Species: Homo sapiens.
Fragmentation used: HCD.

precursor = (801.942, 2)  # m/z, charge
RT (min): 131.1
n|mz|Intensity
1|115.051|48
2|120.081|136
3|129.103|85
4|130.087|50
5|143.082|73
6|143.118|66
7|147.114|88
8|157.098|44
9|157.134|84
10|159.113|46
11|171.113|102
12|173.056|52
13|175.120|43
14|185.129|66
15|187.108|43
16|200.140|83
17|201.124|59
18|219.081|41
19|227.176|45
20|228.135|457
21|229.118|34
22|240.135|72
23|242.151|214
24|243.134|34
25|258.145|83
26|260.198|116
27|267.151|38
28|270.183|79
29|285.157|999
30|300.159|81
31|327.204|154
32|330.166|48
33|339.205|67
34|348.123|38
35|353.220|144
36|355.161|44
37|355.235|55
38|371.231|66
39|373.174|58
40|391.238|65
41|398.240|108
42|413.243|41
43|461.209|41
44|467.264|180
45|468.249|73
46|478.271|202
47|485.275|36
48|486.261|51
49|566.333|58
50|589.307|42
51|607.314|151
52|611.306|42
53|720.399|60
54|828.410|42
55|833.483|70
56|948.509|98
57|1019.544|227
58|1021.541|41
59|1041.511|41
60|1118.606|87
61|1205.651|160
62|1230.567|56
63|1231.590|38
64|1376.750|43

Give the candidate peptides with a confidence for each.
[+43.0058]-AIGLSVADLIESMLK, 99%

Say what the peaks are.
115.051 is b1+, 129.103 is y1-H2O+, 130.087 is y1-NH3+, 143.118 is int. IG-CO, 147.114 is y1+, 159.113 is int. SV-CO, 171.113 is int. IG, 187.108 is int. SV, 200.140 is a2+, 201.124 is int. LS, 219.081 is int. SM, 227.176 is int. LI, 228.135 is b2+, 229.118 is int. DL, 240.135 is int. GLS-H2O, 243.134 is int. IE, 258.145 is int. GLS, 260.198 is y2+, 285.157 is b3+, 300.159 is int. ADL, 330.166 is int. IES, 348.123 is int. ESM, 371.231 is int. IGLS, 373.174 is int. SVAD, 391.238 is y3+, 398.240 is b4+, 413.243 is int. ADLI, 461.209 is int. IESM, 467.264 is b5-H2O+, 478.271 is y4+, 485.275 is b5+, 566.333 is b6-H2O+, 589.307 is y5-H2O+, 607.314 is y5+, 720.399 is y6+, 833.483 is y7+, 948.509 is y8+, 1019.544 is y9+, 1118.606 is y10+, 1205.651 is y11+